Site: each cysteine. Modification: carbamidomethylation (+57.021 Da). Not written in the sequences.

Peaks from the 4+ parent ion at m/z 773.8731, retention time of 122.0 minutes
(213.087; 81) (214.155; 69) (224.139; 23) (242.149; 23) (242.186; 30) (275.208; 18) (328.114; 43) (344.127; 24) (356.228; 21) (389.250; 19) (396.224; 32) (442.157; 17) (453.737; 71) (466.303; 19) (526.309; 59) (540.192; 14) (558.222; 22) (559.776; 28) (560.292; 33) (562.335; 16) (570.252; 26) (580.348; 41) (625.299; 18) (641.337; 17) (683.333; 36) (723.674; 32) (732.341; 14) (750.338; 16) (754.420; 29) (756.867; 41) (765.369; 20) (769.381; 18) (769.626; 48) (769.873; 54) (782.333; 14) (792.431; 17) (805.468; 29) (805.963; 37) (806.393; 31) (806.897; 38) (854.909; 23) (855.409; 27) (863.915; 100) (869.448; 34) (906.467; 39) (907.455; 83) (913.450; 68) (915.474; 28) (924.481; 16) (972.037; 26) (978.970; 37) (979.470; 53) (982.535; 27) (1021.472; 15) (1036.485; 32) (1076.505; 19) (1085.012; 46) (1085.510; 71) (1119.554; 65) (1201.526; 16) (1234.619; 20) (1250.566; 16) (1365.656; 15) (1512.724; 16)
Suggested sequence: QILKNPDDPDMVDVFMDHLDIDHNKK
Posterior probability: 99%
Mods: none
Elemental formula: C134H210N36O44S2
Mass error: -3.6 ppm
Intensity explained: 80%
Bonds covered: 16 of 25
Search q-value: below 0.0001
Protein match: Filaggrin (FLG, P20930)
Location: 43-68
Taxon: Homo sapiens
Measured neutral mass: 3091.463 Da
Order not fixed by the main ion series: Q1-I2, L3-D8, D13-V14, D17-H18
Matched peaks: 213.087 -> internal PD, 214.155 -> a2, 224.139 -> b2-H2O, 242.149 -> b2, 242.186 -> internal LK, 275.208 -> y2, 328.114 -> internal PDD, 344.127 -> internal PDM, 356.228 -> internal LKN, 389.250 -> y3, 396.224 -> b7-H2O++, 442.157 -> internal NPDD, 453.737 -> b8-H2O++, 466.303 -> b4-NH3, 526.309 -> y4, 540.192 -> internal PDDPD, 558.222 -> internal PDMVD, 559.776 -> b10-H2O++, 580.348 -> b5-NH3, 625.299 -> b11-H2O++, 641.337 -> y5, 683.333 -> y11++, 723.674 -> y18+++, 732.341 -> b13-H2O++, 754.420 -> y6, 756.867 -> y12++, 769.626 -> p-NH3++++, 769.873 -> p-NH3++++ 13C, 792.431 -> b7-NH3, 854.909 -> y14-H2O++, 855.409 -> b15-H2O++, 863.915 -> y14++, 869.448 -> y7, 906.467 -> b8-H2O, 907.455 -> b8-NH3, 913.450 -> y15++, 924.481 -> b8, 978.970 -> y16++, 979.470 -> y16++ 13C, 982.535 -> y8, 1036.485 -> y17++, 1076.505 -> y18-NH3++, 1085.012 -> y18++, 1085.510 -> y18++ 13C, 1234.619 -> y10, 1250.566 -> b11-NH3, 1365.656 -> y11, 1512.724 -> y12

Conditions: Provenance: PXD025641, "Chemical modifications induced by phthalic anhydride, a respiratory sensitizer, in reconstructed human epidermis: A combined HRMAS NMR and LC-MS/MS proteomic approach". Origin (species): Homo sapiens. The sample: material: reconstructed human epidermis. Enzyme: trypsin. The peptides were measured on Q Exactive HF.